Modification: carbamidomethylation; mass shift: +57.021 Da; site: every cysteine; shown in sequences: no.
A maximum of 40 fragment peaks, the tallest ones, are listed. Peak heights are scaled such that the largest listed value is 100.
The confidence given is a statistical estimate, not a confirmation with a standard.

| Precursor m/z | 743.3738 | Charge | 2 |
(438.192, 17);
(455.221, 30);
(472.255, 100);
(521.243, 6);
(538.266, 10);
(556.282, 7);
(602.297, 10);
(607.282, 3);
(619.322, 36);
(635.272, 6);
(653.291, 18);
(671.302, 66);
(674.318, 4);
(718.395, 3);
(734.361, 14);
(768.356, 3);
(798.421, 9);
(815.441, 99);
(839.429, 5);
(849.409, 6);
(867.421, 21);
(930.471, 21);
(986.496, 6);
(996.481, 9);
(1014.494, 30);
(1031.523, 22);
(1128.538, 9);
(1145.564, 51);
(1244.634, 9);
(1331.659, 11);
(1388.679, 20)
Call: PGSVNTDPVFPNNK
Posterior probability: 0.99
Modified residues: none | Matched intensity: 97% | Cleavages seen: 10 of 13 | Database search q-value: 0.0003
Annotated peaks: 472.255 = y_4; 815.441 = y_7; 671.302 = b_7; 1145.564 = y_10; 619.322 = y_5; 455.221 = b_5; 1014.494 = b_10; 1031.523 = y_9; 930.471 = y_8; 867.421 = b_9; 1388.679 = y_13; 653.291 = b_7-H2O; 438.192 = b_5-NH3; 734.361 = precursor-H2O++; 1331.659 = y_12; 538.266 = b_6-H2O; 602.297 = y_5-NH3; 996.481 = b_10-H2O; 1128.538 = y_10-NH3; 1244.634 = y_11; 798.421 = y_7-NH3; 556.282 = b_6; 849.409 = b_9-H2O; 986.496 = a_10; 839.429 = a_9; 718.395 = y_6; 768.356 = b_8

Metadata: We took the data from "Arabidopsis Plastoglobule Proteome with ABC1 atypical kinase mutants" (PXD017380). Species: Arabidopsis thaliana. Sample conditions: strain: Col-0; time: 2.5 weeks growth; medium: soil, 16 hour photoperiod. The protein sample was treated with trypsin for digestion. MS/MS acquired on Q Exactive.